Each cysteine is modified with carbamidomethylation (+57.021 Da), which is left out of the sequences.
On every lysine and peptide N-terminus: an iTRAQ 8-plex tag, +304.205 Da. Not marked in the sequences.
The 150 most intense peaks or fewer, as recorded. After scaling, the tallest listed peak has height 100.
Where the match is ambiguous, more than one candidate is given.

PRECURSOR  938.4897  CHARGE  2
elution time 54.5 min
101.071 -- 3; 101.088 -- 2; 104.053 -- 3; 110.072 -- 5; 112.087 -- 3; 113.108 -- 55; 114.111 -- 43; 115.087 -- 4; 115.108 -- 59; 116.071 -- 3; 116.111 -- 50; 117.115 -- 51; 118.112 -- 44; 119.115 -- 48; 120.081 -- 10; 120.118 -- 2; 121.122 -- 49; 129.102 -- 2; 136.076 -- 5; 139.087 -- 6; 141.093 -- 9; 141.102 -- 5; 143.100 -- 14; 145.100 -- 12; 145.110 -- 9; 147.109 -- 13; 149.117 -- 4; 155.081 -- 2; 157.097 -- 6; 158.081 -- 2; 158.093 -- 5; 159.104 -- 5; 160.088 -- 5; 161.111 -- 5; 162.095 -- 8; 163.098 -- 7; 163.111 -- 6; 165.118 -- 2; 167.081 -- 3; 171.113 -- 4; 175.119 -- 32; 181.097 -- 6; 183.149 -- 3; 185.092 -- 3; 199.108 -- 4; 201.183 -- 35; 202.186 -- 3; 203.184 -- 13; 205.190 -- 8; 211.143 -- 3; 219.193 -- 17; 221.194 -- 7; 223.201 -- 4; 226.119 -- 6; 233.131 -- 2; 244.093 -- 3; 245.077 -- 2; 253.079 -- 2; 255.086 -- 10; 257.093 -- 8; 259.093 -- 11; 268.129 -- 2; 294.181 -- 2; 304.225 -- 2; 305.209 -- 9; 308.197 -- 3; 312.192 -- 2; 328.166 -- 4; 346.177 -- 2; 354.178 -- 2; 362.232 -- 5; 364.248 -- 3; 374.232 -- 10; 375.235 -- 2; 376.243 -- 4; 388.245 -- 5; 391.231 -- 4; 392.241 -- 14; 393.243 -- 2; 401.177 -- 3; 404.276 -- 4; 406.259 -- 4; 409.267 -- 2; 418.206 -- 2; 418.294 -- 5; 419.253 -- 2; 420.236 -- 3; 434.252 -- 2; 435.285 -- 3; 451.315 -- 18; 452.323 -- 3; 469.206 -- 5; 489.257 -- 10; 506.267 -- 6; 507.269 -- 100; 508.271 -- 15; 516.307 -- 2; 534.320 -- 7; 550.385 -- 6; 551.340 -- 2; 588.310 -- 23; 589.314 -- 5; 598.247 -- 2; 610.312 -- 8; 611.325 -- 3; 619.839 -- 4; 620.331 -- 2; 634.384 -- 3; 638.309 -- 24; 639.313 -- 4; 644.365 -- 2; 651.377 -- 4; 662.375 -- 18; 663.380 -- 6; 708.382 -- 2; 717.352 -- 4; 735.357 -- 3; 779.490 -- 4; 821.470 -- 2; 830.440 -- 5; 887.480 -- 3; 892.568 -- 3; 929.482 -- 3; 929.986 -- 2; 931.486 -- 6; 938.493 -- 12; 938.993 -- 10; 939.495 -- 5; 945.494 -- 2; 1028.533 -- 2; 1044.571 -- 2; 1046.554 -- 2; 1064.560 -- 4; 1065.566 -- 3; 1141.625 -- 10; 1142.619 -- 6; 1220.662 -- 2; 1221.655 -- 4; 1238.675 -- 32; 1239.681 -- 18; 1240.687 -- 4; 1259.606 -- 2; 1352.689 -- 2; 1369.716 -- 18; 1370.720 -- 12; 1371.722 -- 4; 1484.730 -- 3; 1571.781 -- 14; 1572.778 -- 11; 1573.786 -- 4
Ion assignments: {"175.119": "y1+ +R", "418.206": "y3+ +QD", "588.310": "y5+ +GI", "717.352": "y6+ +E", "830.440": "y7+ +L", "931.486": "y8+ +T", "1044.571": "y9+ +L", "1141.625": "y10+ +P", "1238.675": "y11+ +P", "619.839": "y11++", "1369.716": "y12+ +M", "1484.730": "y13+ +D", "392.241": "b1+ +S", "507.269": "b2+ +D", "638.309": "b3+ +M", "735.357": "b4+ +P", "945.494": "b6+ +PL", "1046.554": "b7+ +T", "158.093": "y1-NH3+", "401.177": "y3-NH3+", "1220.662": "y11-H2O+", "1221.655": "y11-NH3+", "611.325": "y11-NH3++", "1352.689": "y12-NH3+", "489.257": "b2-H2O+", "1028.533": "b7-H2O+", "364.248": "a1+", "610.312": "a3+", "929.482": "precursor-H2O++", "938.493": "precursor++", "171.113": "int GI", "183.149": "int PL-CO", "211.143": "int PL", "244.093": "int QD", "294.181": "int PLT-H2O", "308.197": "int PPL", "312.192": "int PLT", "101.071": "immonium Q", "104.053": "immonium M", "112.087": "immonium R-NH3", "113.108": "reporter", "114.111": "reporter", "115.108": "reporter", "116.111": "reporter", "117.115": "reporter", "118.112": "reporter", "119.115": "reporter", "120.118": "reporter", "121.122": "reporter", "393.243": "b1+ iso1", "508.271": "b2+ iso1", "589.314": "y5+ iso1", "639.313": "b3+ iso1", "929.986": "precursor-H2O++ iso1", "938.993": "precursor++ iso1", "939.495": "precursor++ iso2", "1142.619": "y10+ iso1", "1239.681": "y11+ iso1", "1240.687": "y11+ iso2", "1370.720": "y12+ iso1", "1371.722": "y12+ iso2"}
Peptide matches: {"SDMPPLTLEGIQDR": 0.99}
Molecular formula: C73[13C]7H134N21[15N]O27S
Theoretical neutral mass: 1874.9715 Da
Mass error: -3.5 ppm
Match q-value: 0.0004
Species: Homo sapiens
Neutral mass: 1874.965 Da
Order taken from the database: G10-I11, Q12-D13

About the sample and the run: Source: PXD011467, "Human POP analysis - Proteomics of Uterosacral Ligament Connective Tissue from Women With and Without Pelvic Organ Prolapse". The sample material stems from Homo sapiens. Tissue ground in liquid nitrogen, extracted in SDS/DTT/Tris buffer at 95 °C with sonication, tryptic digestion, iTRAQ labelling, LC-MS/MS on a Q Exactive. Enzyme used for proteolysis: trypsin. MS used: Q Exactive.